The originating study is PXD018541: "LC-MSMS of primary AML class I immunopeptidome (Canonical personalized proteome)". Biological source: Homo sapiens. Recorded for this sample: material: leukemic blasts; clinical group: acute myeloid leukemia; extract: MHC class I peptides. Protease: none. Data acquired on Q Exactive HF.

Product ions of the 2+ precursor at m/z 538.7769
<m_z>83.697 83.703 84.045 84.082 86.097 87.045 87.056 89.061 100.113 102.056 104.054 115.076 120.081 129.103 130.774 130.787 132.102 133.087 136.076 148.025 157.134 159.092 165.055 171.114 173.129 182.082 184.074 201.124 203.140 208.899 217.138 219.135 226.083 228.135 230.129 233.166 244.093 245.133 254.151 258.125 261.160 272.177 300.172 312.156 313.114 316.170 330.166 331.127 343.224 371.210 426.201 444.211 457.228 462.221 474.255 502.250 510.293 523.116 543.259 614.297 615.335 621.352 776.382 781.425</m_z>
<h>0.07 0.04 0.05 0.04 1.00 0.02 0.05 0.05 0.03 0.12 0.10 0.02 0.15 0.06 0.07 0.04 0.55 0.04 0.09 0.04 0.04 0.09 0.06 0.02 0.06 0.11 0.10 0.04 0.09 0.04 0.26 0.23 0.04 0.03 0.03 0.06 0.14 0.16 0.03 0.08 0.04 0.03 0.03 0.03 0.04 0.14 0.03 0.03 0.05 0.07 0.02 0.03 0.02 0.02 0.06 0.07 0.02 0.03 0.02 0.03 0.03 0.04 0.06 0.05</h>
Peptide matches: {"MLAWINESL": "99%"}
Mods: none; Monoisotopic mass: 1075.5372 Da; Intensity explained: 67%; Observed mass: 1075.539 Da
Annotated peaks: 84.045 imm. E-H2O | 86.097 imm. L/I | 87.056 imm. N | 102.056 imm. E | 104.054 imm. M | 132.102 y1+ | 159.092 imm. W | 201.124 y2-H2O+ | 217.138 a2+ | 219.135 y2+ | 226.083 int. NE-H2O | 228.135 int. IN | 230.129 int. AW-CO | 244.093 int. NE | 245.133 b2+ | 258.125 int. AW | 272.177 int. WI-CO | 300.172 int. WI | 313.114 int. NES-H2O | 316.170 b3+ | 330.166 y3-H2O+ | 331.127 int. NES | 371.210 int. LAW | 444.211 y4-H2O+ | 462.221 y4+ | 474.255 a4+ | 502.250 b4+ | 543.259 int. WINE | 615.335 b5+